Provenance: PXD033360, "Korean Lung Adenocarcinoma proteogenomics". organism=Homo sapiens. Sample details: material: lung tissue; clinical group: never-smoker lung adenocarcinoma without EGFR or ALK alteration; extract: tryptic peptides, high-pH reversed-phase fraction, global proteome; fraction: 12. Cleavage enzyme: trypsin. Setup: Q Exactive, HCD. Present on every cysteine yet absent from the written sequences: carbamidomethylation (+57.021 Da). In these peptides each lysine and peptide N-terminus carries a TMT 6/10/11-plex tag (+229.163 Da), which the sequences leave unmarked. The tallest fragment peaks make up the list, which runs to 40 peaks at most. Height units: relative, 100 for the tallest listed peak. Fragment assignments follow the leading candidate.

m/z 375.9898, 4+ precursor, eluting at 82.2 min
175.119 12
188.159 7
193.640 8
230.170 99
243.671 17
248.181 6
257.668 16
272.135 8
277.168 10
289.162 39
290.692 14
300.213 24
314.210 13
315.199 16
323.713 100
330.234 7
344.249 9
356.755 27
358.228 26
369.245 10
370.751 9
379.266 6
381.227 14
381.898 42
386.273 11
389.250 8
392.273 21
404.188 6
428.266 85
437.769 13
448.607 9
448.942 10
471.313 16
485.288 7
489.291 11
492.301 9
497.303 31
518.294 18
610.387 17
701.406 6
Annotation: 323.713 = y3^2, 381.227 = y4^2, 437.769 = y5^2, 386.273 = b1, 193.640 = b1^2, 257.668 = b2^2, 314.210 = b3^2, 370.751 = b4^2, 428.266 = b5^2, 485.288 = b6^2, 315.199 = y3-17^2, 497.303 = b2-17, 610.387 = b3-17, 230.170 = intact tag
Possible sequences:
1) RQLIDNRK, 0.99
PTMs: only the fixed ones | Explained intensity: 54% | Backbone bonds with an ion: 6 of 7 | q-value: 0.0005 | Protein: CCR4-NOT transcription complex subunit 3 (CNOT3, O75175) | Location: 75-82 | Organism: Homo sapiens | Precursor neutral mass: 1499.930 Da | Residues the ladder does not order: R7-K8